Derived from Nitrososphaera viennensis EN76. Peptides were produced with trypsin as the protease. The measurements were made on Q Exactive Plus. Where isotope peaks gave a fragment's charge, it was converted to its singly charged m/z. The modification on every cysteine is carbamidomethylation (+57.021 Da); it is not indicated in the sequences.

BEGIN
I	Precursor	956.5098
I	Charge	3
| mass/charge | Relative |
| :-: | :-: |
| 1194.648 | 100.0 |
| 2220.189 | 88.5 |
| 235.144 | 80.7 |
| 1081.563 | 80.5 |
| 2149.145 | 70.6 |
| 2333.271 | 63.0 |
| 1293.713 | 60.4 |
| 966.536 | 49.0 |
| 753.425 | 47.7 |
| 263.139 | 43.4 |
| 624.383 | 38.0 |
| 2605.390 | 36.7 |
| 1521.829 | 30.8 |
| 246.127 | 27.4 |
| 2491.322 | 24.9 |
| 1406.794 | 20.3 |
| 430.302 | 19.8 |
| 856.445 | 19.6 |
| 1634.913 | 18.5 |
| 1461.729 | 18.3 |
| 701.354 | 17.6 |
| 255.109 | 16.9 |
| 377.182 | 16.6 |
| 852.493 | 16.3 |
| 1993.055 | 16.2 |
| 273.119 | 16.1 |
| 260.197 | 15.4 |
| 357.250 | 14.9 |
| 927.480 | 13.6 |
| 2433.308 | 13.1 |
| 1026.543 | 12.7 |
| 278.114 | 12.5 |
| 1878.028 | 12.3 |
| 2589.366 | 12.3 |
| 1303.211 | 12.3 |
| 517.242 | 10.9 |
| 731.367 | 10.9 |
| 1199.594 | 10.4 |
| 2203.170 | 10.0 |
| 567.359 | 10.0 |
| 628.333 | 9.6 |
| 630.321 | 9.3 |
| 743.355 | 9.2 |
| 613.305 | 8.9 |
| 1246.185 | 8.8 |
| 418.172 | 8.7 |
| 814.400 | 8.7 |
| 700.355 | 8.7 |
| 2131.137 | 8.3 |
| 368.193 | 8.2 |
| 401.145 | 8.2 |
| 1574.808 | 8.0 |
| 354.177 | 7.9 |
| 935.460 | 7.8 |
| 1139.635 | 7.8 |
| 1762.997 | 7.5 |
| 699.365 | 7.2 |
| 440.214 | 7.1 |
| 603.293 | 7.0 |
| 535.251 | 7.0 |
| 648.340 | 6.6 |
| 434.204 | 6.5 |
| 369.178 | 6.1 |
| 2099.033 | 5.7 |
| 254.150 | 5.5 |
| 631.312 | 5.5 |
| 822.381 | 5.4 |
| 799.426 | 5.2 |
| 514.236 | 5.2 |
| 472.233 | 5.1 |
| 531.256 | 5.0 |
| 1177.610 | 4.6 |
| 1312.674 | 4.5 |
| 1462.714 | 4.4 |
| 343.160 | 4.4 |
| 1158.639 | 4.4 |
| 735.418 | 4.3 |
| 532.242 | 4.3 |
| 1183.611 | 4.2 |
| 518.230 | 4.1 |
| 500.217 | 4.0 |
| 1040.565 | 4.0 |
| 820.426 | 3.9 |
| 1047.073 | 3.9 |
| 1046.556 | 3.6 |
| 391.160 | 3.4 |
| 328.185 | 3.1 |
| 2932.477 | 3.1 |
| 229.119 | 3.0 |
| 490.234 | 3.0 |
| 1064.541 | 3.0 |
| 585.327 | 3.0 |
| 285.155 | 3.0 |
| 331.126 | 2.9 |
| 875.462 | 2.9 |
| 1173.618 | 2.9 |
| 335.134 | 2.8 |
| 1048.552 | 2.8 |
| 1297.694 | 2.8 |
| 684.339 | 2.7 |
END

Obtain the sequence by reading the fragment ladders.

Neutral mass 2866.508 Da (precursor m/z 956.5098, 3+).

The y ladder begins at 19.018 (water plus a proton) and is read from the C-terminus:
y2 260.197: +241.179 = possibly K + L/I (order not shown)
y4 430.302: +170.105 = possibly A + V, or G + L/I (order not shown)
y5 567.359: +137.057 = H
y6 624.383: +57.024 = G
y7 753.425: +129.042 = E
y8 852.493: +99.068 = V
y9 966.536: +114.043 = N
y10 1081.563: +115.027 = D
y11 1194.648: +113.085 = L/I
y12 1293.713: +99.065 = V
y13 1406.794: +113.081 = L/I
y14 1521.829: +115.035 = D
y15 1634.913: +113.084 = L/I
y16 1762.997: +128.084 = K
y17 1878.028: +115.031 = D
y18 1993.055: +115.027 = D
y? 2149.145: +156.090 = possibly R, or G + V (order not shown)
y? 2220.189: +71.044 = A
y? 2333.271: +113.082 = L/I
y? 2491.322: +158.051 = possibly A + S, or G + T (order not shown)
Gap from the last y ion to MH+: 376.19 = an unresolved gap

The b ladder begins at 1.007 (a proton) and is read from the N-terminus:
b2 263.139: +262.132 = possibly V + Y (order not shown)
b3 377.182: +114.043 = N
b4 434.204: +57.022 = G
b5 535.251: +101.047 = T
b6 648.340: +113.089 = L/I
b? 875.462: +227.122 = possibly A + R, or L/I + N, or Q + V (order not shown)
b? 1461.729: +586.267 = an unresolved gap
b? 1574.808: +113.079 = L/I

What the steps support is <262.132>NGTLA<156.090>DDKLDLVLDNVEGH<170.105><241.179>; they leave the rest open. Any L could be I.

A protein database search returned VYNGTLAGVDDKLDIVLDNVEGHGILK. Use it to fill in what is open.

VY accounts for the 262.132 gap (calc. 262.132).
GV accounts for the 156.090 gap (calc. 156.090).
GI accounts for the 170.105 gap (calc. 170.106).
LK accounts for the 241.179 gap (calc. 241.179).
Peptide mass: 2866.508 Da (calculated).

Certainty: 0.99
Marked peaks:
y2	260.197
y4	430.302
y5	567.359
y6	624.383
y7	753.425
y8	852.493
y9	966.536
y10	1081.563
y11	1194.648
y12	1293.713
y13	1406.794
y14	1521.829
y15	1634.913
y16	1762.997
y17	1878.028
y18	1993.055
y20	2149.145
y21	2220.189
y22	2333.271
y24	2491.322
y24^2	1246.185
y25	2605.390
b2	263.139
b3	377.182
b4	434.204
b5	535.251
b6	648.340
b9	875.462
b14	1461.729
b14^2	731.367
b15	1574.808
y7-H2O	735.418
y10-NH3	1064.541
y20-H2O	2131.137
y21-NH3	2203.170
b5-H2O	517.242
b5-NH3	518.230
b6-H2O	630.321
b6-NH3	631.312
a2	235.144
internal-LD	229.119
internal-NGT-H2O	255.109
internal-NGT	273.119
internal-YN	278.114
internal-DIV	328.185
internal-YNG	335.134
internal-LDN	343.160